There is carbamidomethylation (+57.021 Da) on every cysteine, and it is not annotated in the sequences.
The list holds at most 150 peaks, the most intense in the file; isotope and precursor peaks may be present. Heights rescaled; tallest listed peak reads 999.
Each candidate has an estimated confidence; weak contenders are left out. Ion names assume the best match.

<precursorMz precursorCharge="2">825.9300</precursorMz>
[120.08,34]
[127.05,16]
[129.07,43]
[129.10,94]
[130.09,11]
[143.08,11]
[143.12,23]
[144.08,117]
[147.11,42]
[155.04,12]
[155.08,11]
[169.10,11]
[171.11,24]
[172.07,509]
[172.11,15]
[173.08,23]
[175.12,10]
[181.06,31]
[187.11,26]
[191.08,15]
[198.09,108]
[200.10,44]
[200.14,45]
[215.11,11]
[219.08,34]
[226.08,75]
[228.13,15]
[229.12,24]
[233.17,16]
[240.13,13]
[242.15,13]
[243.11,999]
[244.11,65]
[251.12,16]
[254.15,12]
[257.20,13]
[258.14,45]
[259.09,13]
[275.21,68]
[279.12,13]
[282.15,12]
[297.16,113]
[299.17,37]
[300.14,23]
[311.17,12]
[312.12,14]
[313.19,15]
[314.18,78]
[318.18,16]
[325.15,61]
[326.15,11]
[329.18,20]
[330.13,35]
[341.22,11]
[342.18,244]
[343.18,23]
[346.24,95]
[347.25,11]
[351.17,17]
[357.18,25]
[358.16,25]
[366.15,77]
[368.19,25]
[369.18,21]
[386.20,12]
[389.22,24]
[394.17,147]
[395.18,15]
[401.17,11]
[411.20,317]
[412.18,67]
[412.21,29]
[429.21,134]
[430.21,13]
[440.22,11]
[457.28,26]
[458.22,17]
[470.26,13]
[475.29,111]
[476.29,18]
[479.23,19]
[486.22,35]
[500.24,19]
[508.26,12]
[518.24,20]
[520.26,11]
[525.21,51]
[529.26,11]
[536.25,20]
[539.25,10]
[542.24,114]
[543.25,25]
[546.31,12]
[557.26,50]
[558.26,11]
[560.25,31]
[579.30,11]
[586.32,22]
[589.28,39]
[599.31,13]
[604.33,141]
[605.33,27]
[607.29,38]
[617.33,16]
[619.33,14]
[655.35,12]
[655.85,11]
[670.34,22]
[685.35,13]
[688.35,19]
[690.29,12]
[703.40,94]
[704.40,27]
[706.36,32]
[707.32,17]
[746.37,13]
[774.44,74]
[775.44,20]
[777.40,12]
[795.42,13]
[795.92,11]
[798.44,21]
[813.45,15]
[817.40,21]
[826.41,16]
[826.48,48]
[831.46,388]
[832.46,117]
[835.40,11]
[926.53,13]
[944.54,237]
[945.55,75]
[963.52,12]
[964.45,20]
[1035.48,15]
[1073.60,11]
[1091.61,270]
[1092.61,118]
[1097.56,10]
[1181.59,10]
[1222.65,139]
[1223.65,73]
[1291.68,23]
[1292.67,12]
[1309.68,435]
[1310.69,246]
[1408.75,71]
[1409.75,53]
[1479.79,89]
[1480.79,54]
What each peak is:
ion	m/z
imm(F)	120.08
internal GA	129.07
y1-H2O+	129.10
y1-NH3+	130.09
internal AV-CO	143.12
a1+	144.08
y1+	147.11
internal VS-H2O	169.10
internal AV	171.11
b1+	172.07
b1+ iso1	173.08
internal VS	187.11
internal SM-CO	191.08
internal AK	200.14
a2+	215.11
internal SM	219.08
b2-NH3+	226.08
internal GAV	228.13
internal VE	229.12
internal AVS-H2O	240.13
internal LGA	242.15
b2+	243.11
b2+ iso1	244.11
internal MF-CO	251.12
y2-H2O+	257.20
internal AVS	258.14
internal EE	259.09
y2+	275.21
internal MF	279.12
internal EAK-H2O	311.17
internal EEA-H2O	312.12
a3+	314.18
internal FLG	318.18
b3-NH3+	325.15
b3-NH3+ iso1	326.15
internal EAK	329.18
internal EEA	330.13
internal LGAV	341.22
b3+	342.18
b3+ iso1	343.18
y3+	346.24
y3+ iso1	347.25
internal GAVE	357.18
internal VEE	358.16
internal SMF	366.15
internal FLGA	389.22
b4-H2O+	411.20
b4-NH3+	412.18
b4-H2O+ iso1	412.21
b4+	429.21
b4+ iso1	430.21
y4-H2O+	457.28
internal EEAK	458.22
y4+	475.29
y4+ iso1	476.29
internal SMFL	479.23
b5-H2O+	542.24
y10++	546.31
b5+	560.25
y5-H2O+	586.32
y5+	604.33
y5+ iso1	605.33
y12++	655.35
y12++ iso1	655.85
b6-NH3+	690.29
y6+	703.40
y6+ iso1	704.40
b6+	707.32
y7+	774.44
y7+ iso1	775.44
y8-H2O+	813.45
y8+	831.46
y8+ iso1	832.46
y9-H2O+	926.53
y9+	944.54
y9+ iso1	945.55
y10-H2O+	1073.60
y10+	1091.61
y10+ iso1	1092.61
y11+	1222.65
y11+ iso1	1223.65
y12-H2O+	1291.68
y12+	1309.68
y12+ iso1	1310.69
y13+	1408.75
y13+ iso1	1409.75
y14+	1479.79
y14+ iso1	1480.79
Call: [+43.0058]-QAVSMFLGAVEEAKK
Chance of being right: 99%
Modifications: carbamylation on the N-terminus | Formula: C72H119N19O23S | Monoisotopic mass: 1649.8447 Da | Cleavages seen: 14 of 14 | Protein's organism: Homo sapiens | Residues whose order the peaks leave open: none

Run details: Source organism: Homo sapiens. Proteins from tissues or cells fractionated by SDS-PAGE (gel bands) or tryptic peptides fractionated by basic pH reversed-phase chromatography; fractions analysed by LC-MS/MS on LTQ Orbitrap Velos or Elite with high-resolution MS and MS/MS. Recorded for this sample: clinical group: histologically normal; time: adult; material: spinal cord; extract: basic reversed-phase peptide fractionation; method: basic reversed-phase fractionation, LTQ Orbitrap Elite; fraction: 01. The proteins underwent trypsin digestion. Fragmentation mode: HCD.